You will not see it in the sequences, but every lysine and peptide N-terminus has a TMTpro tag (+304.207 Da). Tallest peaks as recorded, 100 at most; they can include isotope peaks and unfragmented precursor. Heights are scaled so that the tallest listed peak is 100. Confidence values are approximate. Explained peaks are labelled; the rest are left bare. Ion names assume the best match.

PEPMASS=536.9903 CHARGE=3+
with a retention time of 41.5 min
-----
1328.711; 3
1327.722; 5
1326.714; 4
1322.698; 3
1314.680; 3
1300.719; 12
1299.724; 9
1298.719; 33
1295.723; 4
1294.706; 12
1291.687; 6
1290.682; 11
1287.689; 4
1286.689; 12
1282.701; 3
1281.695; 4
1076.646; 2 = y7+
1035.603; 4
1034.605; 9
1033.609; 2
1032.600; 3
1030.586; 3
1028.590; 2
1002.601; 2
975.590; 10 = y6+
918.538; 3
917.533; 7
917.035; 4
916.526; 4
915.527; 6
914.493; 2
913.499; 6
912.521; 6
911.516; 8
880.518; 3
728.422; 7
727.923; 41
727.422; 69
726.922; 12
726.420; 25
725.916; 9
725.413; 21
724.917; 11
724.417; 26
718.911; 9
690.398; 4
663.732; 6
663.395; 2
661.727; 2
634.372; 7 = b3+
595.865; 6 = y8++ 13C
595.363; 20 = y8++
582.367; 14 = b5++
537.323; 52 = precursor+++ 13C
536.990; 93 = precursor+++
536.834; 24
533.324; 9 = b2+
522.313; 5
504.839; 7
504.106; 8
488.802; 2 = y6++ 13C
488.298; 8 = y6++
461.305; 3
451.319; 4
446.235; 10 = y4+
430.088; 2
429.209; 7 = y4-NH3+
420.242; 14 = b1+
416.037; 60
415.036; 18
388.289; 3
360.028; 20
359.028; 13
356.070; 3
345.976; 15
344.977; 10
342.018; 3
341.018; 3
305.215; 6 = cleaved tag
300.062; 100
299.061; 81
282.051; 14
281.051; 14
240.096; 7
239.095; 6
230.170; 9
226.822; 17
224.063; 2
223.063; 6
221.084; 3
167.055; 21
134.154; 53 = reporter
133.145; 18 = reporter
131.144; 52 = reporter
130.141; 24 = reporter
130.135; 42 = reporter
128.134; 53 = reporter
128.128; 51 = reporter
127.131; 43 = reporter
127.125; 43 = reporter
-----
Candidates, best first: {"DLTPKPSSR": "fairly high"}
Modified residues: only the fixed ones; Calculated monoisotopic mass: 1607.9492 Da; Matched intensity: 41%; Bond coverage: 4 of 8; Observed mass: 1607.949 Da

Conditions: Enzymatic digestion was performed using trypsin. MS instrument: Orbitrap Fusion Lumos.